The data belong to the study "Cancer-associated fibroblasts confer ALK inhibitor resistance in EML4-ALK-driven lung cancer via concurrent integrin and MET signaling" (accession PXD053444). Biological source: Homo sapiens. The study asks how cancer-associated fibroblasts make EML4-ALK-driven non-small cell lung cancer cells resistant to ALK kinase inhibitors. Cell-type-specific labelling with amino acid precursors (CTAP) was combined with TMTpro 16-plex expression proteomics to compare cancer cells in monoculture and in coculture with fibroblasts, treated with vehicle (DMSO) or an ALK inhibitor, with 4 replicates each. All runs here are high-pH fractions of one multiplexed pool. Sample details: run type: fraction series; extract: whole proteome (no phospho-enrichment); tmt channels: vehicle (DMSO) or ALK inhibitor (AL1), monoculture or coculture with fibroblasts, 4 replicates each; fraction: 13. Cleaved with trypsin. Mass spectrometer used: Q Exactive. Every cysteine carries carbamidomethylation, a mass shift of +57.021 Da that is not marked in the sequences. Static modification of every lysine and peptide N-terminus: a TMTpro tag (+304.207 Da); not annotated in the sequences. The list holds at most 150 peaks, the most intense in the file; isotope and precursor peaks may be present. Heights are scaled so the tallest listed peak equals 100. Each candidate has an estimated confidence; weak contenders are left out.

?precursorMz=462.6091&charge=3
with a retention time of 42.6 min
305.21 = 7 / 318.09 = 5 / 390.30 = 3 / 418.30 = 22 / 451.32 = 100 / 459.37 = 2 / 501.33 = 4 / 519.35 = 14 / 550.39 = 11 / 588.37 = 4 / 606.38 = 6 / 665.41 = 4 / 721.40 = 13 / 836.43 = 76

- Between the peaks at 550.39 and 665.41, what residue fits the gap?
  A difference of 115.02 is observed; it matches aspartate (D), residue mass 115.03.

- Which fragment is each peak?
  y1 +K at 451.32; y2 +V at 550.39; y3 +D at 665.41; b1 +L at 418.30; b2 +T at 519.35; b3 +S at 606.38; b4 +D at 721.40; b5 +D at 836.43; b2-H2O at 501.33; b3-H2O at 588.37; a1 at 390.30; int SDD at 318.09; intact tag at 305.21

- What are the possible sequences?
  LTSDDVK (near certain)

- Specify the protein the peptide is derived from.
  Small ribosomal subunit protein uS15 (RPS13, P62277), residues 28 to 34 (other genes whose proteins hold it: 1).

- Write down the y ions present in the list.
  y1, y2 and y3.

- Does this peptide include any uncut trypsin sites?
  Missed cleavages: none.